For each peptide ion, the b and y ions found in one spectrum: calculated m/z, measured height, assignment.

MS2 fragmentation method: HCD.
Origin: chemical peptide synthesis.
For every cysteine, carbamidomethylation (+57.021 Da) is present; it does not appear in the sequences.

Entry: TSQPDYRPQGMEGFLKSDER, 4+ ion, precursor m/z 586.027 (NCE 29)
175.119 ... 2 (y1)
189.087 ... 6 (b2)
304.162 ... 29 (y2)
317.146 ... 1 (b3)
317.661 ... 2 (y5²⁺)
476.248 ... 5 (y8²⁺)
498.573 ... 2 (y13³⁺)
506.221 ... 7 (y4)
540.770 ... 1 (y9²⁺)
550.607 ... 3 (y14³⁺)
604.961 ... 32 (y15³⁺)
634.315 ... 8 (y5)
643.304 ... 9 (y16³⁺)
675.655 ... 100 (y17³⁺)
718.341 ... 2 (y18³⁺)
906.939 ... 3 (y15²⁺)
951.489 ... 2 (y8)
1012.978 ... 3 (y17²⁺)

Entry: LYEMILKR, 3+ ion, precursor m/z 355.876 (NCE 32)
175.119 ... 86 (y1)
277.155 ... 7 (b2)
303.214 ... 31 (y2)
330.715 ... 6 (y5²⁺)
416.298 ... 79 (y3)
529.382 ... 67 (y4)
660.423 ... 100 (y5)
789.465 ... 45 (y6)

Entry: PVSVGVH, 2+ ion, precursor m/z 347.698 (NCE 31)
156.077 ... 100 (y1)
197.128 ... 8 (b2)
255.145 ... 9 (y2)
284.160 ... 3 (b3)
312.167 ... 15 (y3)
411.235 ... 6 (y4)
498.267 ... 16 (y5)
597.336 ... 5 (y6)

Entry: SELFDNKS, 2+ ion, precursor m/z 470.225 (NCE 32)
106.050 ... 3 (y1)
217.082 ... 100 (b2)
234.145 ... 14 (y2)
305.645 ... 2 (y5²⁺)
330.166 ... 9 (b3)
348.188 ... 23 (y3)
362.187 ... 1 (y6²⁺)
463.215 ... 29 (y4)
592.261 ... 4 (b5)
610.283 ... 42 (y5)
723.367 ... 31 (y6)
834.399 ... 2 (b7)
852.410 ... 1 (y7)

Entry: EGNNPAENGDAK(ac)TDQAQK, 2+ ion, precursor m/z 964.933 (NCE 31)
147.113 ... 12 (y1)
275.171 ... 19 (y2)
301.114 ... 13 (b3)
346.208 ... 28 (y3)
415.157 ... 31 (b4)
474.267 ... 39 (y4)
583.247 ... 14 (b6)
589.294 ... 44 (y5)
690.342 ... 68 (y6)
712.290 ... 6 (b7)
757.858 ... 100 (y14²⁺)
814.879 ... 6 (y15²⁺)
860.447 ... 38 (y7)
931.484 ... 57 (y8)
1046.511 ... 23 (y9)
1103.533 ... 76 (y10)
1217.576 ... 90 (y11)
1346.618 ... 53 (y12)
1417.655 ... 29 (y13)
1514.708 ... 70 (y14)

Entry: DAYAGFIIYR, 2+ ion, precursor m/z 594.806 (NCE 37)
175.119 ... 19 (y1)
187.071 ... 13 (b2)
338.182 ... 11 (y2)
350.135 ... 16 (b3)
421.172 ... 1 (b4)
451.266 ... 14 (y3)
564.350 ... 22 (y4)
711.419 ... 16 (y5)
768.440 ... 100 (y6)
839.477 ... 96 (y7)
1002.541 ... 23 (y8)

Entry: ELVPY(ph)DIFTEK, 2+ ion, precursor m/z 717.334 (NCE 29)
147.113 ... 3 (y1)
243.134 ... 24 (b2)
342.202 ... 3 (b3)
524.271 ... 2 (y4)
546.736 ... 100 (y8²⁺)
596.270 ... 19 (y9²⁺)
637.356 ... 2 (y5)
1092.465 ... 47 (y8)
1191.533 ... 4 (y9)

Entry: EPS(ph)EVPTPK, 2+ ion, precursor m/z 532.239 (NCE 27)
147.113 ... 11 (y1)
227.103 ... 2 (b2)
244.166 ... 59 (y2)
345.213 ... 13 (y3)
442.266 ... 100 (y4)
467.718 ... 9 (y8²⁺)
541.334 ... 28 (y5)
622.212 ... 2 (b5)
670.377 ... 4 (y6)
837.375 ... 7 (y7)